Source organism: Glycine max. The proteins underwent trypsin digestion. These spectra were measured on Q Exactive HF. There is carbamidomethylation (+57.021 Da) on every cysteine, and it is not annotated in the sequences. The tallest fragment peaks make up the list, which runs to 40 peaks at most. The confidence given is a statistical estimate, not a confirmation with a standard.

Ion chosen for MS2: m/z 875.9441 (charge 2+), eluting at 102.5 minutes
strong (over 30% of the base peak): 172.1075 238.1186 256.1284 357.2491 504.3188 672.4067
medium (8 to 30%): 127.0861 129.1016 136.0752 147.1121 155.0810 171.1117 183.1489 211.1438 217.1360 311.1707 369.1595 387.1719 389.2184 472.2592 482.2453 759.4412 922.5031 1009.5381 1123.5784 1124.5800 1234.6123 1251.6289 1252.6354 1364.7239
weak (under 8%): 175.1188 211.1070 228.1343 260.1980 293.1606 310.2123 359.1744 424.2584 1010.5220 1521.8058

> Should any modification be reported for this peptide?
None to report.

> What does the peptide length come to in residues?
16 amino acid residues.

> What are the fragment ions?
127.0861 = a2, 129.1016 = y1-H2O, 136.0752 = Y immonium, 147.1121 = y1, 155.0810 = b2, 183.1489 = internal PL-CO, 211.1438 = internal PL, 228.1343 = a3, 238.1186 = b3-H2O, 256.1284 = b3, 260.1980 = y2, 357.2491 = y3, 359.1744 = a4, 369.1595 = b4-H2O, 387.1719 = b4, 482.2453 = b5-H2O, 504.3188 = y4, 672.4067 = y6, 759.4412 = y7, 922.5031 = y8, 1009.5381 = y9, 1123.5784 = y10, 1124.5800 = y10 M+1, 1234.6123 = y11-NH3, 1251.6289 = y11, 1252.6354 = y11 M+1, 1364.7239 = y12

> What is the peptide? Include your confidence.
GPTMLQNSYSPAFPLK (firm)

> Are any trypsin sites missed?
Zero missed sites.

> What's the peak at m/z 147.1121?
At m/z 147.1121 the ion is y1, which denotes the last residue (K), charge 1+.

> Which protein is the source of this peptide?
Glyoxylate/succinic semialdehyde reductase 1 (LOC100802847, I1MKN2), residues 218 to 233; number of other genes with the same peptide: 2.